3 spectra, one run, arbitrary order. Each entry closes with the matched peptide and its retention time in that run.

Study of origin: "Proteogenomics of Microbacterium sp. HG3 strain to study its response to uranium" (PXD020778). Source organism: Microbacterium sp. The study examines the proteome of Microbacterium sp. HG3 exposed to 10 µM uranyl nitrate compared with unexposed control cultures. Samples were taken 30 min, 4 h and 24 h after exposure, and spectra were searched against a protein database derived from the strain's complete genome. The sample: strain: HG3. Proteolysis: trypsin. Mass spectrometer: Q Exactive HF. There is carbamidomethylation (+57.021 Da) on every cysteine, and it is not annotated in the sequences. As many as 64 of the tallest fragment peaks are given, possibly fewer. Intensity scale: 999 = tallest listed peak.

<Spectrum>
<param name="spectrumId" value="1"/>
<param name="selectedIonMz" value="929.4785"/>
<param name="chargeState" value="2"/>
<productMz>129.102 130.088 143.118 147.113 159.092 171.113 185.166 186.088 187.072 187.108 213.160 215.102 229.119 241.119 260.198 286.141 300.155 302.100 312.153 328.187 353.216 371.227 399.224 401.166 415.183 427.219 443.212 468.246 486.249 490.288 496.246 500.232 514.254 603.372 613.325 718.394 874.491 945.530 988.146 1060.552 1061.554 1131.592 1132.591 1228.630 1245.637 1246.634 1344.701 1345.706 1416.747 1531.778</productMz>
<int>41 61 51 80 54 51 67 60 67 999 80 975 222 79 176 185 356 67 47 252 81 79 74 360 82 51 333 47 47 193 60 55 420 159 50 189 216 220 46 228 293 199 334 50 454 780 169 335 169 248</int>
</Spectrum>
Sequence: DVLDAVNADAGVDLTELK (prob. 99%)
Fragment matches: 147.11 = y1 | 260.20 = y2 | 490.29 = y4 | 603.37 = y5 | 718.39 = y6 | 874.49 = y8 | 945.53 = y9 | 1060.55 = y10 | 1131.59 = y11 | 1245.64 = y12 | 1344.70 = y13 | 215.10 = b2 | 328.19 = b3 | 443.21 = b4 | 514.25 = b5 | 613.33 = b6 | 129.10 = y1-H2O | 130.09 = y1-NH3 | 371.23 = y3-H2O | 496.25 = b5-H2O | 187.11 = a2 | 143.12 = int(AV-CO) | 171.11 = int(AV) | 185.17 = int(VL-CO) | 186.09 = int(NA) | 187.07 = int(DA) | 213.16 = int(VL) | 229.12 = int(LD) | 286.14 = int(DAV) | 300.16 = int(LDA) | 399.22 = int(VLDA) | 1061.55 = y10 isotope
RT: 97.7 min

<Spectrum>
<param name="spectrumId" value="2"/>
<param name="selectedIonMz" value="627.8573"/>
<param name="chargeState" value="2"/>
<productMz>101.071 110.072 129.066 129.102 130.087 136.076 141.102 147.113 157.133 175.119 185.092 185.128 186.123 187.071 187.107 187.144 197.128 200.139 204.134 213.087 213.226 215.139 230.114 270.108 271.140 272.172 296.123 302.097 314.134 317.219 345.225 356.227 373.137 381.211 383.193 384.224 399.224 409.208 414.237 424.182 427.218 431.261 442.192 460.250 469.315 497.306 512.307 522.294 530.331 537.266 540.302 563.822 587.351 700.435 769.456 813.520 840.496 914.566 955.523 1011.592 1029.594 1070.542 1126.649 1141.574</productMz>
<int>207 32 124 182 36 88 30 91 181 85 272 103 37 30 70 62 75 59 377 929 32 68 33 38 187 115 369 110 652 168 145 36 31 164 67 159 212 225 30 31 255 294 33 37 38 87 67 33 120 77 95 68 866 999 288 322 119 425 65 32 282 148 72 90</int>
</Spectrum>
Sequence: GAPDTIIGVNIGK (prob. 99%)
Fragment matches: 147.11 = y1 | 204.13 = y2 | 317.22 = y3 | 431.26 = y4 | 530.33 = y5 | 587.35 = y6 | 700.44 = y7 | 813.52 = y8 | 914.57 = y9 | 1029.59 = y10 | 1126.65 = y11 | 563.82 = y11++ | 129.07 = b2 | 442.19 = b5 | 129.10 = y1-H2O | 130.09 = y1-NH3 | 186.12 = y2-H2O | 187.11 = y2-NH3 | 414.24 = y4-NH3 | 1011.59 = y10-H2O | 424.18 = b5-H2O | 537.27 = b6-H2O | 101.07 = a2 | 185.09 = int(PD-CO) | 187.14 = int(TI-CO) | 197.13 = int(TI-H2O) | 213.09 = int(PD) | 215.14 = int(TI) | 271.14 = int(GVN) | 296.12 = int(PDT-H2O) | 314.13 = int(PDT) | 384.22 = int(IGVN) | 427.22 = int(PDTI) | 540.30 = int(PDTII)
Further peaks fit a co-eluting peptide: IADDAPLVDGLR (2+), giving 175.12 = y1 | 185.13 = b2 | 345.23 = y3 | 460.25 = y4 | 769.46 = y7 | 840.50 = y8 | 955.52 = y9 | 1070.54 = y10
RT: 60.0 min

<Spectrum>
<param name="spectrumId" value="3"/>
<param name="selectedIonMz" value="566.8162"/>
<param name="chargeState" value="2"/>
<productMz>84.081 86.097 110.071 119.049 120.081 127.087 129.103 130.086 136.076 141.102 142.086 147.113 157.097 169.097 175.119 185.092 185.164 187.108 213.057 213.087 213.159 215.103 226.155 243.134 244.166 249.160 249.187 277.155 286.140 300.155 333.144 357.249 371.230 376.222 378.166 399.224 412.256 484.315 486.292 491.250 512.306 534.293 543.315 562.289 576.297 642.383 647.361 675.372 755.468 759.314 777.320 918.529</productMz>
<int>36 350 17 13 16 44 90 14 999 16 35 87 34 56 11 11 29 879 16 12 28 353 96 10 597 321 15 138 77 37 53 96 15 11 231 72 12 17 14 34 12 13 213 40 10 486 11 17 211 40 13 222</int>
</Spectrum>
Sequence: DVYIVGELPK (prob. 99%)
Fragment matches: 147.11 = y1 | 244.17 = y2 | 357.25 = y3 | 486.29 = y4 | 543.32 = y5 | 642.38 = y6 | 755.47 = y7 | 918.53 = y8 | 215.10 = b2 | 378.17 = b3 | 491.25 = b4 | 129.10 = y1-H2O | 130.09 = y1-NH3 | 226.16 = y2-H2O | 187.11 = a2 | 157.10 = int(VG) | 185.16 = int(IV-CO) | 213.16 = int(IV) | 243.13 = int(EL) | 249.16 = int(YI-CO) | 277.16 = int(YI) | 286.14 = int(VGE) | 300.16 = int(GEL) | 376.22 = int(VYI) | 399.22 = int(IVGE) | 84.08 = imm K-NH3 | 86.10 = imm L/I | 136.08 = imm Y
RT: 69.1 min